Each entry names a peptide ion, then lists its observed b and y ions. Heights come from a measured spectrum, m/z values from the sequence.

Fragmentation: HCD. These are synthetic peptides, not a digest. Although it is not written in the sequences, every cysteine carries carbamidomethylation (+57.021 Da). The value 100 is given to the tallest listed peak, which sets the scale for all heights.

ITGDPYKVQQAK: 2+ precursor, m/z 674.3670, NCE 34
mz:147.113 ab:89 y1+
mz:215.139 ab:83 b2+
mz:218.150 ab:32 y2+
mz:346.208 ab:31 y3+
mz:387.187 ab:29 b4+
mz:481.277 ab:100 y8++
mz:617.825 ab:51 y11++
mz:701.430 ab:25 y6+
mz:961.547 ab:88 y8+

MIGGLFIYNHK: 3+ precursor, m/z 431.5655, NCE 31
mz:147.113 ab:20 y1+
mz:199.611 ab:1 y3++
mz:245.132 ab:15 b2+
mz:281.143 ab:4 y4++
mz:284.172 ab:33 y2+
mz:337.685 ab:7 y5++
mz:359.175 ab:14 b4+
mz:398.215 ab:37 y3+
mz:411.219 ab:31 y6++
mz:467.761 ab:15 y7++
mz:472.259 ab:9 b5+
mz:496.272 ab:8 y8++
mz:524.782 ab:33 y9++
mz:561.278 ab:100 y4+
mz:573.792 ab:2 b10++
mz:581.324 ab:13 y10++
mz:619.327 ab:5 b6+
mz:674.362 ab:68 y5+
mz:821.430 ab:57 y6+
mz:934.515 ab:6 y7+
mz:991.536 ab:2 y8+
mz:1048.557 ab:13 y9+

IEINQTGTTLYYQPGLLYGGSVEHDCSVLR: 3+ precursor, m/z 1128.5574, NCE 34
mz:175.119 ab:30 y1+
mz:243.134 ab:100 b2+
mz:288.203 ab:30 y2+
mz:356.218 ab:14 b3+
mz:598.320 ab:10 b5+
mz:634.334 ab:43 y5+
mz:699.367 ab:21 b6+
mz:739.838 ab:15 y13++
mz:749.361 ab:15 y6+
mz:796.380 ab:11 y14++
mz:886.420 ab:45 y7+
mz:929.959 ab:96 y17++
mz:1015.463 ab:39 y8+
mz:1201.563 ab:15 y10+
mz:1258.584 ab:27 y11+
mz:1315.606 ab:84 y12+
mz:1343.152 ab:16 y24++
mz:1393.676 ab:13 y25++
mz:1478.669 ab:58 y13+
mz:1591.753 ab:40 y14+
mz:1761.859 ab:12 y16+
mz:1858.912 ab:56 y17+

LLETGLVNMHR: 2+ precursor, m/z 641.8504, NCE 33
mz:175.119 ab:32 y1+
mz:227.175 ab:44 b2+
mz:312.178 ab:11 y2+
mz:356.218 ab:10 b3+
mz:413.721 ab:7 y7++
mz:443.218 ab:7 y3+
mz:464.245 ab:12 y8++
mz:514.287 ab:4 b5+
mz:528.766 ab:6 y9++
mz:557.261 ab:37 y4+
mz:585.308 ab:4 y10++
mz:656.330 ab:50 y5+
mz:769.414 ab:17 y6+
mz:826.435 ab:56 y7+
mz:927.483 ab:83 y8+
mz:1056.526 ab:100 y9+
mz:1169.609 ab:11 y10+

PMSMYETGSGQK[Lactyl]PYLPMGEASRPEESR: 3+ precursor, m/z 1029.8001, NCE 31
mz:175.119 ab:14 y1+
mz:229.101 ab:59 b2+
mz:262.151 ab:39 y2+
mz:316.133 ab:45 b3+
mz:387.199 ab:7 y6++
mz:391.194 ab:5 y3+
mz:447.173 ab:25 b4+
mz:466.233 ab:2 y8++
mz:520.236 ab:2 y4+
mz:559.265 ab:16 y10++
mz:610.236 ab:7 b5+
mz:617.289 ab:18 y5+
mz:624.786 ab:9 y11++
mz:673.312 ab:83 y12++
mz:685.292 ab:1 b12++
mz:729.854 ab:10 y13++
mz:739.279 ab:15 b6+
mz:840.327 ab:6 b7+
mz:859.912 ab:79 y15++
mz:860.422 ab:100 y7+
mz:897.348 ab:1 b8+
mz:931.459 ab:3 y8+
mz:959.970 ab:22 y16++
mz:1023.999 ab:2 y17++
mz:1052.510 ab:43 y18++
mz:1060.502 ab:1 y9+
mz:1096.026 ab:35 y19++
mz:1124.537 ab:91 y20++
mz:1175.061 ab:67 y21++
mz:1239.582 ab:58 y22++
mz:1321.114 ab:54 y23++
mz:1369.576 ab:8 b12+
mz:1386.634 ab:4 y24++
mz:1430.150 ab:56 y25++
mz:1495.670 ab:9 y26++
mz:1718.817 ab:1 y15+

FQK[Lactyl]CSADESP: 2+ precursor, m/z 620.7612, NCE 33
mz:116.071 ab:100 y1+
mz:203.103 ab:46 y2+
mz:276.134 ab:13 b2+
mz:476.250 ab:32 b3+